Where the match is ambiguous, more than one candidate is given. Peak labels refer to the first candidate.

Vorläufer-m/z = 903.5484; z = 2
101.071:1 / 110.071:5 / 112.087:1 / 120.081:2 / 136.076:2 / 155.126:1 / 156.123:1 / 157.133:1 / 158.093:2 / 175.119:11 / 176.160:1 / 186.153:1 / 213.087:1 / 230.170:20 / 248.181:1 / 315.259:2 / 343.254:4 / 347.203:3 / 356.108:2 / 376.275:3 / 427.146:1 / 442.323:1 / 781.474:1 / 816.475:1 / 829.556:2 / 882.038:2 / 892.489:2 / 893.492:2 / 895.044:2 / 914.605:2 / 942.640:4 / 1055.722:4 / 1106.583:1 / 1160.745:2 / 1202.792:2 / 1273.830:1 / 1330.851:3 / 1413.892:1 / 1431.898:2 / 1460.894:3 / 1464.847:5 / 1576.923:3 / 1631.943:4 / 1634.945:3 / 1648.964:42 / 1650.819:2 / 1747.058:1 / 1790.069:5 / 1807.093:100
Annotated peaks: {"y1 +R": 175.119, "y3 +TA": 347.203, "y9": 1106.583, "b1 +[TMT6plex]-L": 343.254, "b3 +K[TMT6plex]E": 829.556, "b4 +L": 942.640, "b5 +I": 1055.722, "b6 +F": 1202.792, "b7 +Q": 1330.851, "y1-NH3": 158.093, "a1": 315.259, "precursor-NH3²⁺": 895.044, "imm(Q)": 101.071, "imm(R-NH3)": 112.087, "imm(F)": 120.081, "intact tag": 230.170}
Putative IDs:
1. [TMT6plex]-LK[TMT6plex]ELIFQETAR	99%
Mods: a TMT 6/10/11-plex tag on the N-terminus and a TMT 6/10/11-plex tag on K2; Elemental formula: C77[13C]8H142N18[15N]2O22; Matched intensity: 24%; Bond coverage: 9 of 10; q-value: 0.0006

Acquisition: organism=Homo sapiens. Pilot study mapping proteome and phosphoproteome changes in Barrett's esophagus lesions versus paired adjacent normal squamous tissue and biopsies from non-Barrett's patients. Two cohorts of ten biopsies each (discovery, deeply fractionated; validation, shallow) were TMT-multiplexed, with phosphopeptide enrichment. The sample: material: esophageal biopsy; multiplexed: Barrett's esophagus, paired adjacent normal and non-Barrett's control biopsies. Enzyme: trypsin. Mass spectrometer: Q Exactive HF-X. Processing: isotope clusters collapsed and converted to charge 1; other peaks left as measured.